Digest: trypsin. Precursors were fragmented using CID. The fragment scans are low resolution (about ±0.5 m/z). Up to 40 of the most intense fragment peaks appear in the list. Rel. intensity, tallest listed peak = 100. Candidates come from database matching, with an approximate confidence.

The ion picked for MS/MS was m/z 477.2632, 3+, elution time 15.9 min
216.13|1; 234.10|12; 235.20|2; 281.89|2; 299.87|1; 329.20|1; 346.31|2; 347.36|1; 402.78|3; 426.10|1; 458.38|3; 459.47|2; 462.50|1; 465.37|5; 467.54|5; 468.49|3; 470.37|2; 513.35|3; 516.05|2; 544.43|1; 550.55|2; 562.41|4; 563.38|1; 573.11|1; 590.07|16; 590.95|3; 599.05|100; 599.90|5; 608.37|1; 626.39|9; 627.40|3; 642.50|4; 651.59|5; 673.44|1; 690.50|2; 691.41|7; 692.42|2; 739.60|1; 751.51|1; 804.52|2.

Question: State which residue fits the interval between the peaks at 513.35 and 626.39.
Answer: gap=113.04; residue=leucine or isoleucine (L/I); residue mass=113.08

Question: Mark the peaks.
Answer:
599.05	b10^2
590.07	b10-H2O^2
234.10	y2
626.39	b5
691.41	y6
651.59	y11^2
562.41	y5
402.78	y7^2
627.40	b5 13C
513.35	b4
281.89	y5^2
804.52	y7
692.42	y6 13C
563.38	y5 13C

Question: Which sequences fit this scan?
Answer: {"QRDLLIEGRDSK": "near certain"}

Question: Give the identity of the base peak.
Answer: The m/z 599.05 peak is b10^2, meaning the first 10 residues (QRDLLIEGRD), charge 2+.

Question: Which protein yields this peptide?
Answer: Glutamate synthase [NADPH] small chain (gltB, O34399), residues 250 to 261.